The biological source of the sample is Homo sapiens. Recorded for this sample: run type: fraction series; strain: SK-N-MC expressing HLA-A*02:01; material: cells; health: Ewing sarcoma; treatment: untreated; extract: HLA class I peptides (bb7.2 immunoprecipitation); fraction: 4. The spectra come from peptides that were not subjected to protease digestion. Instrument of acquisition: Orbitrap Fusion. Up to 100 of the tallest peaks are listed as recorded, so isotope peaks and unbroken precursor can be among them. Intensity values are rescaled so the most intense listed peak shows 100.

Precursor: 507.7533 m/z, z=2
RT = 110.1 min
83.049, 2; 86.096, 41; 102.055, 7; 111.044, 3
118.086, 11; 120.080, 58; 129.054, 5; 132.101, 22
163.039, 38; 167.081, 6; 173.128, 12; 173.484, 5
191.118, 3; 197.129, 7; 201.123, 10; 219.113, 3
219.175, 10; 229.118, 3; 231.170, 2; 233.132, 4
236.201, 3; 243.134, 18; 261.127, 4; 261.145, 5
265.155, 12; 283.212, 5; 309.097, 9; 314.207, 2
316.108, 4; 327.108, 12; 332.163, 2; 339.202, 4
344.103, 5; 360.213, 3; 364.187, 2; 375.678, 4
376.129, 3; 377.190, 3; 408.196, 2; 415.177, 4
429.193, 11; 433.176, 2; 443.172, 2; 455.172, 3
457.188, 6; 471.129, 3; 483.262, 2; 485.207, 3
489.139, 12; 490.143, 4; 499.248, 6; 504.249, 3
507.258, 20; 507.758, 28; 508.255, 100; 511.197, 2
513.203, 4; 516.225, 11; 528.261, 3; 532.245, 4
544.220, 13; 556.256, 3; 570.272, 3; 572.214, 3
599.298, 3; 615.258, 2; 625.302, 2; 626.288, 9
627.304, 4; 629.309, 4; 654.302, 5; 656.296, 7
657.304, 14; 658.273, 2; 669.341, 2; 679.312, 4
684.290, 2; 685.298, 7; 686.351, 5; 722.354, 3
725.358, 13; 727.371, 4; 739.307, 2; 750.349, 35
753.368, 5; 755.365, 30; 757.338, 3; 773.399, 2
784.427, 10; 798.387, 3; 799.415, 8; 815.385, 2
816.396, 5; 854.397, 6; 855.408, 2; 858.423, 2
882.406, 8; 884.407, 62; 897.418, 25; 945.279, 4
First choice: M[Oxidation]LDGVFAFV
Reliability: almost certain
Elemental formula: C48H71N9O13S | Calculated monoisotopic mass: 1013.4892 Da | Cleavages seen: 6 of 8 | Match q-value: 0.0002 | From protein: Asparagine synthetase [glutamine-hydrolyzing] (ASNS, P08243) | Location: 116-124 | Species: Homo sapiens | Order taken from the database: M1-L2, D3-G4
Interpreted peaks:
m/z 120.080: imm. F
m/z 86.096: imm. L/I
m/z 750.349: b7
m/z 897.418: b8
m/z 265.155: y2
m/z 118.086: y1
m/z 197.129: b2-CH4SO
m/z 686.351: b7-CH4SO
m/z 679.312: b6
m/z 532.245: b5
m/z 261.127: b2
m/z 233.132: a2
m/z 504.249: a5
m/z 722.354: a7
m/z 433.176: b4
m/z 483.262: y4